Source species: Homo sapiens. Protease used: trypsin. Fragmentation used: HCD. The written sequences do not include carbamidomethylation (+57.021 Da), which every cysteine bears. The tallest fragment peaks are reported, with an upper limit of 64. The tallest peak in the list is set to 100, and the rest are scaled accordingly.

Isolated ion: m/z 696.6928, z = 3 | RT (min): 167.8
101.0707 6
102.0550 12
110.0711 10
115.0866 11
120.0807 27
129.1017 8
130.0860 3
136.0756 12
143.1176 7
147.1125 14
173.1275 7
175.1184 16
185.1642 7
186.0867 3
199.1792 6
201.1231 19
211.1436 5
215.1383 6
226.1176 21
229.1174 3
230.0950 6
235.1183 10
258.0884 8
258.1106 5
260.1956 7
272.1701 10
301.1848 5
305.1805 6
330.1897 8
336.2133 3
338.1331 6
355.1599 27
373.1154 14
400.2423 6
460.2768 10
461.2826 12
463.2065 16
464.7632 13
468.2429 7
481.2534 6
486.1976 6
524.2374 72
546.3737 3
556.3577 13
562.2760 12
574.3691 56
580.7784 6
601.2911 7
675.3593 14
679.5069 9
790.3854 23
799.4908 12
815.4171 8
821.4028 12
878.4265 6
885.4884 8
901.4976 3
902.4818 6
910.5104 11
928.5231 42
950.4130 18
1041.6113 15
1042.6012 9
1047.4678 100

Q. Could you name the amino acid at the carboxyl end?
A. Arginine [R].

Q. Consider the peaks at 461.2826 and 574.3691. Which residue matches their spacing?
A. The step is 113.0865; leucine or isoleucine (L/I) has residue mass 113.0841 and matches it.

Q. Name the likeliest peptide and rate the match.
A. HPLILPQELPCDLVCQR
Conf.: high, 99%
Could also be: none close

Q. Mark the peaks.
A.
101.0707 → Imm-Q
102.0550 → Imm-E
110.0711 → Imm-H
175.1184 → y1
201.1231 → int DL-CO
211.1436 → int PL
226.1176 → int PQ
229.1174 → int DL
230.0950 → int PC-CO
235.1183 → b2
258.0884 → int PC
330.1897 → b3-H2O
336.2133 → b6++
355.1599 → int PQE
373.1154 → int PCD
400.2423 → b7++
461.2826 → b4
463.2065 → y3
464.7632 → b8++
468.2429 → int LPQE
486.1976 → int LPCD
524.2374 → y8++
546.3737 → a5
556.3577 → b5-H2O
562.2760 → y4
574.3691 → b5
580.7784 → y9++
675.3593 → y5
790.3854 → y6
910.5104 → b8-H2O
928.5231 → b8
950.4130 → y7
1041.6113 → b9
1047.4678 → y8

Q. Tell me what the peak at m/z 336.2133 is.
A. m/z 336.2133, ion b6++, the first 6 residues (HPLILP), charge 2+.

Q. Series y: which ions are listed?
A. y1, y3, y4, y5, y6, y7, y8 and y9.

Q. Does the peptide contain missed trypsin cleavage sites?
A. There are none.

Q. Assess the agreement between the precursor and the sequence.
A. Theoretical m/z = 696.6958, thus error = -4.3 ppm.